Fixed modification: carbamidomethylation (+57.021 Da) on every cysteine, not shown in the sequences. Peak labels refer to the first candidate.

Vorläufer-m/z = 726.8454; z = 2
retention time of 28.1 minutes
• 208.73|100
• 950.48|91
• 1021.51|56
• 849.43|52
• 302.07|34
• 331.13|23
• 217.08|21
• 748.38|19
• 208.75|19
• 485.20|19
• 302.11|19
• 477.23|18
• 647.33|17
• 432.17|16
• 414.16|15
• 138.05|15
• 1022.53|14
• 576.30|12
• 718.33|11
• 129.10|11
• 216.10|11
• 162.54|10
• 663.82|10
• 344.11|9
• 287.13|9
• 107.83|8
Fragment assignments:
  129.10 y1-H2O+
  216.10 internal NT
  217.08 b2+
  287.13 internal NTA
  331.13 b3+
  414.16 b4-H2O+
  432.17 b4+
  477.23 y5+
  485.20 b5-H2O+
  576.30 y6+
  647.33 y7+
  718.33 precursor-NH3++
  748.38 y8+
  849.43 y9+
  950.48 y10+
  1021.51 y11+
First choice: TDNTATTTAVGDSAK
Probability correct: 99%
Mods: none; Chemical formula: C57H97N17O27; Monoisotopic mass: 1451.6740 Da; Bond coverage: 9 of 14; Measured neutral mass: 1451.676 Da

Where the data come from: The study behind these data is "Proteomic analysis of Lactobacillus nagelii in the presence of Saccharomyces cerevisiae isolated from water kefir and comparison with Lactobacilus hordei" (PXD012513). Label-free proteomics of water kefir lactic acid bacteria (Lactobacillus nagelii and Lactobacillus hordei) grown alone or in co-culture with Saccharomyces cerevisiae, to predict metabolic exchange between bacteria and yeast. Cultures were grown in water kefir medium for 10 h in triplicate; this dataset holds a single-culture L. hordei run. Conditions of this sample: organism: Liquorilactobacillus hordei; strain: TMW 1.1822; material: whole culture cells; treatment: none (single culture); time: 10 hour; medium: water kefir medium. Protease for the digest: trypsin. The instrument was Q Exactive HF, and the fragmentation method was HCD.